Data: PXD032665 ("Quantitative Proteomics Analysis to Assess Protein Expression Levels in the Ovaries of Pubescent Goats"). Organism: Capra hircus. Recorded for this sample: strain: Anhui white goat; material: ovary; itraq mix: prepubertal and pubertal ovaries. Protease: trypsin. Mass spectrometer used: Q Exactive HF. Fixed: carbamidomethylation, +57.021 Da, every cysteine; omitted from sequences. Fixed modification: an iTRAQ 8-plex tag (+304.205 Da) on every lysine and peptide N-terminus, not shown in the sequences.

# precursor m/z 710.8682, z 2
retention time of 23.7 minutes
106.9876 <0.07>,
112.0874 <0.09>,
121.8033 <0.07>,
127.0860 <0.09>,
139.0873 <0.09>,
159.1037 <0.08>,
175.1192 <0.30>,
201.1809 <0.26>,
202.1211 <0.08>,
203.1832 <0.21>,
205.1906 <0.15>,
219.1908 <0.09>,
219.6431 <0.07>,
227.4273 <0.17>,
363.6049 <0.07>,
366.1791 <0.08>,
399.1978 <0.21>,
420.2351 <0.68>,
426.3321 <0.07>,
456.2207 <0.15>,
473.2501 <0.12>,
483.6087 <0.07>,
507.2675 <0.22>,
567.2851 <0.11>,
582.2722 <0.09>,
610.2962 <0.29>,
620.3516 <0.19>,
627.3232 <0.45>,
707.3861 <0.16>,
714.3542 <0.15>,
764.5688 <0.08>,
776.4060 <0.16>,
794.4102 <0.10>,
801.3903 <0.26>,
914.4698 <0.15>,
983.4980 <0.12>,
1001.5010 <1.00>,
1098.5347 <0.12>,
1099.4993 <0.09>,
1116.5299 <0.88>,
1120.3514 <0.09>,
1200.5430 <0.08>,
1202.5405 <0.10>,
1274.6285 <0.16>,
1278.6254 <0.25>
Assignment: DSLSSPGGPGSR
Confidence: 99%
Monoisotopic mass: 1419.7261 Da; Error: -3.0 ppm; Bond coverage: 7 of 11; Order not shown by the fragments: P6-G7, G8-S11
Fragment ions: 175.12 is y1; 473.25 is y5; 627.32 is y7; 714.35 is y8; 801.39 is y9; 914.47 is y10; 1001.50 is y11; 420.24 is b1; 507.27 is b2; 620.35 is b3; 707.39 is b4; 794.41 is b5; 399.20 is y4-NH3; 456.22 is y5-NH3; 610.30 is y7-NH3; 983.50 is y11-H2O; 776.41 is b5-H2O; 366.18 is internal-PGGPG; 112.09 is Imm-R-NH3